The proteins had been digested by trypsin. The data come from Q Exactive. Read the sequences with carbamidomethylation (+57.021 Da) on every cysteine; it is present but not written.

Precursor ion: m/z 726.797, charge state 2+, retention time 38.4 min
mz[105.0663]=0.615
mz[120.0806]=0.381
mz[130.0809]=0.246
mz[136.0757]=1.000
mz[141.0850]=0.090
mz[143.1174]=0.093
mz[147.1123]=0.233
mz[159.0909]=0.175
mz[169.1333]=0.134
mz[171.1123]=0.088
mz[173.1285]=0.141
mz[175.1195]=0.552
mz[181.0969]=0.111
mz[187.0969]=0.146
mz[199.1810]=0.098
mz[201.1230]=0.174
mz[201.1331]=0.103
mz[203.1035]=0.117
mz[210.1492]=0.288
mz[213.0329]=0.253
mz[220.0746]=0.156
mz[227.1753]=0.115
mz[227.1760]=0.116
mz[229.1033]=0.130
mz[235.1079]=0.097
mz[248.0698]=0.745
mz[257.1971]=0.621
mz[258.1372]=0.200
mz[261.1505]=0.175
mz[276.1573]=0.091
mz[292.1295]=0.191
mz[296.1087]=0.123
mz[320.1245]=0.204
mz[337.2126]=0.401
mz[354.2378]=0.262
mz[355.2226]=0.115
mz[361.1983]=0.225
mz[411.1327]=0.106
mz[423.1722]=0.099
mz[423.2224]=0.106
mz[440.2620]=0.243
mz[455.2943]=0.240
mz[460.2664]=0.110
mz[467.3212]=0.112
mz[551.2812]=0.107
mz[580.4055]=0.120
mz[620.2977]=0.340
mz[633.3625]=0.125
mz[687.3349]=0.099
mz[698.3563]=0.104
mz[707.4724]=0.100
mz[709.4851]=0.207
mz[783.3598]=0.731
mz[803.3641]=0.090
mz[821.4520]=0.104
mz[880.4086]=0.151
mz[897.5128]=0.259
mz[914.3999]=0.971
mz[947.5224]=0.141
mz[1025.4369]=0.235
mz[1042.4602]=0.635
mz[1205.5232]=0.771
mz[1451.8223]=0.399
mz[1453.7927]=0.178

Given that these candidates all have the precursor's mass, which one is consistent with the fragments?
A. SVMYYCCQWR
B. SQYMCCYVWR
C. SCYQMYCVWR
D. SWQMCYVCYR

Candidate C. Compare the matched b and y ions: 2 for A, 4 for B, 10 for C and 1 for D.

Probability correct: 0.99
Identified fragments:
mz,ion
136.0757,imm(Y)
159.0909,imm(W)
175.1195,y1
220.0746,a2
248.0698,b2
292.1295,int YQ
361.1983,y2
411.1327,b3
423.1722,int YQM
460.2664,y3
620.2977,y4
783.3598,y5
914.3999,y6
1025.4369,y7-NH3
1042.4602,y7
1205.5232,y8